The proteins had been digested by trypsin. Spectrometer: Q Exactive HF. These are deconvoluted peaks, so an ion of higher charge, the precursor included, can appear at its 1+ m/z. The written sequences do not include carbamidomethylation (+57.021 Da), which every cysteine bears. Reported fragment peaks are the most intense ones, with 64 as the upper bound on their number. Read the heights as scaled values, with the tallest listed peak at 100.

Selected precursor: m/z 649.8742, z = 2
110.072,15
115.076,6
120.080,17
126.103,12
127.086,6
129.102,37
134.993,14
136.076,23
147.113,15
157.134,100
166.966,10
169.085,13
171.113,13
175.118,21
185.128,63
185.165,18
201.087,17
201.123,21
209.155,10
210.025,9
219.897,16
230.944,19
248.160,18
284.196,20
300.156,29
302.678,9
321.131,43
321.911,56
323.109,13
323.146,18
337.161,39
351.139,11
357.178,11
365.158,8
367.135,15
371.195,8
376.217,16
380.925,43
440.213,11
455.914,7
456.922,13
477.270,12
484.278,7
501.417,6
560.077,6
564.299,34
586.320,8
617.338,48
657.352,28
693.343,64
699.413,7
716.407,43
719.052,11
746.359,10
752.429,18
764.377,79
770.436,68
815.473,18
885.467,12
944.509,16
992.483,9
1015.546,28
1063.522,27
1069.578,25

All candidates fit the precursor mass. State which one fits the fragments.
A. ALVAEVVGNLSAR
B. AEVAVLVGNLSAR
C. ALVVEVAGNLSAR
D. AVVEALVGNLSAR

A, ALVAEVVGNLSAR. Matched fragment ions of the b and y series: 9 for A, 6 for B, 5 for C and 4 for D.

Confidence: 99%
Peaks accounted for: 157.13 a2, 175.12 y1, 185.13 b2, 284.20 b3, 300.16 int. VAE, 484.28 b5, 617.34 y6, 716.41 y7, 815.47 y8, 944.51 y9, 1015.55 y10